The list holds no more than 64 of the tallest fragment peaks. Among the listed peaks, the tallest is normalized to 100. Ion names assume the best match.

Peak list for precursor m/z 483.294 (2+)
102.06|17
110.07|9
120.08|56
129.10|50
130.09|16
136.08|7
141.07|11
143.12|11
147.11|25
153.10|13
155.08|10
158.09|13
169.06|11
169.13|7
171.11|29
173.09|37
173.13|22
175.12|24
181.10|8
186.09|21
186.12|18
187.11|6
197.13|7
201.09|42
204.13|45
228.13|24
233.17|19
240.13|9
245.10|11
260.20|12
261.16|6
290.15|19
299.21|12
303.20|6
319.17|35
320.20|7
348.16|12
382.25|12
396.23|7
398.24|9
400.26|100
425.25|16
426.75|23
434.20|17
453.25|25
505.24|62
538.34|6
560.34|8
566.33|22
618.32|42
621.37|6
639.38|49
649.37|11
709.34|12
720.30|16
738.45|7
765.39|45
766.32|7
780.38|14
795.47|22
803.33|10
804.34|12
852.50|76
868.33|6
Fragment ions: 147.11: y1, 204.13: y2, 303.20: y3, 400.26: y4, 639.38: y7, 320.20: y7++, 738.45: y8, 795.47: y9, 398.24: y9++, 852.50: y10, 426.75: y10++, 171.11: b2, 228.13: b3, 566.33: b7, 129.10: y1-H2O, 130.09: y1-NH3, 186.12: y2-H2O, 187.11: y2-NH3, 382.25: y4-H2O, 621.37: y7-H2O, 153.10: b2-H2O, 143.12: a2, 538.34: a7, 240.13: int. VGT[-18.0106]
Peptide matches:
- IGGVGT[-18.0106]VPVGK	85%
Modified residues: dehydration on T6; Calculated mass: 964.5706 Da; Matched intensity: 45%; From protein: Elongation factor 1-alpha (eef1a1l3, Q7ZWA1); Taxon: Danio rerio

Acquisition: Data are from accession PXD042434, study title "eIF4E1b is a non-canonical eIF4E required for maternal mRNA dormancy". Sample origin: Danio rerio. The protease here was trypsin. Fragmentation type: HCD.